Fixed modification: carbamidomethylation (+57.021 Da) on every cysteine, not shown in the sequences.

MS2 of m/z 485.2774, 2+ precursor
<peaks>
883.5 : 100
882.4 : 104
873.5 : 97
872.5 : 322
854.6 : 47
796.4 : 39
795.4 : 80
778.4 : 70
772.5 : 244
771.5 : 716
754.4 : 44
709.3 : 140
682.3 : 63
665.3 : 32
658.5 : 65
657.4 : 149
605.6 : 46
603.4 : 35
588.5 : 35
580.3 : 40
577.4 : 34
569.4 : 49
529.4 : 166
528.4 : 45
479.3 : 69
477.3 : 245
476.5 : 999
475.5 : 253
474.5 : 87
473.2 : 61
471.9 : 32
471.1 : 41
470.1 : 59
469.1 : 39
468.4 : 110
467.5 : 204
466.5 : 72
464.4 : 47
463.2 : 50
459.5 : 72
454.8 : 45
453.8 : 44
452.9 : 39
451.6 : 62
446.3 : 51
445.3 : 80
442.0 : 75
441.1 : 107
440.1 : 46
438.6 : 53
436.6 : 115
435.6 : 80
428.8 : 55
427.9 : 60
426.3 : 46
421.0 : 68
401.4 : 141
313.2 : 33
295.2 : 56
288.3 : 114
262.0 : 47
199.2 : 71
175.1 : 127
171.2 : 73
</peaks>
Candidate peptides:
#1 PTNQQLIR [99%]
Modified residues: none
Chemical formula: C41H72N14O13
Precursor error: -0.1 ppm
Backbone bonds with an ion: 7 of 7
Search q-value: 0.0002
Measured neutral mass: 968.540 Da
Residues whose order the peaks leave open: none
Fragment ions:
a2 171.2
y1 175.1
b2 199.2
y2 288.3
b3-H2O 295.2
b3 313.2
y3 401.4
parent-H2O^2 476.5
y4 529.4
b5 569.4
y5 657.4
y5+i 658.5
b6-NH3 665.3
b6 682.3
y6 771.5
y6+i 772.5
b7-NH3 778.4
b7 795.4
b7+i 796.4
y7-H2O 854.6
y7 872.5
y7+i 873.5

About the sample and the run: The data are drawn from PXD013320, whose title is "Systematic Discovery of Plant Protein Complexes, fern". Species sampled: Ceratopteris richardii. Digested with trypsin. Spectrometer: Orbitrap Fusion. Fragment masses are of low resolution, good to about 0.5 m/z.